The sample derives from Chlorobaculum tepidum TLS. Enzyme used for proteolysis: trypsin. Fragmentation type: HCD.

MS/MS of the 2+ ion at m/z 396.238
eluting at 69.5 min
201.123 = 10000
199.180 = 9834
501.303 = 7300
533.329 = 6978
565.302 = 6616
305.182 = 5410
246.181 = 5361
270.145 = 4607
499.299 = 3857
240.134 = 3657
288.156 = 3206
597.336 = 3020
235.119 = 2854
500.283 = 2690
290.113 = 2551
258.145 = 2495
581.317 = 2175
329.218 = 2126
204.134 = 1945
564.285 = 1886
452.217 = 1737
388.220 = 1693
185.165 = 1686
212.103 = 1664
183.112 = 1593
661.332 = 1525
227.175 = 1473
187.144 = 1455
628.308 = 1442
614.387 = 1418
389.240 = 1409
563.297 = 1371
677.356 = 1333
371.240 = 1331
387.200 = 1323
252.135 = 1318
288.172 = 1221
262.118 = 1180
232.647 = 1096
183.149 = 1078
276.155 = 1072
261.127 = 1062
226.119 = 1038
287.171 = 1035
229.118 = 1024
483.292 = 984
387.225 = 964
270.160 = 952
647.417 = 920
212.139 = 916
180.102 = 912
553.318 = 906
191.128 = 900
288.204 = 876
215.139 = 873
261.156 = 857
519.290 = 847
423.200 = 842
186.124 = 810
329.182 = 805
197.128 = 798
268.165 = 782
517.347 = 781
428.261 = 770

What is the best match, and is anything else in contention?
LILM[Oxidation]TGK [firm, 99%]

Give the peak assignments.
y2 = 204.134; y3 = 305.182; y4 = 452.217; y5 = 565.302; b2 = 227.175; y2-H2O = 186.124; y3-H2O = 287.171; y3-NH3 = 288.156; y4-CH4SO = 388.220; y5-CH4SO = 501.303; y6-CH4SO = 614.387; a2 = 199.180

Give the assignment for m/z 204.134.
At m/z 204.134: y2, corresponding to the last 2 residues (GK), charge 1+.

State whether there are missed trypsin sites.
Missed sites: 0.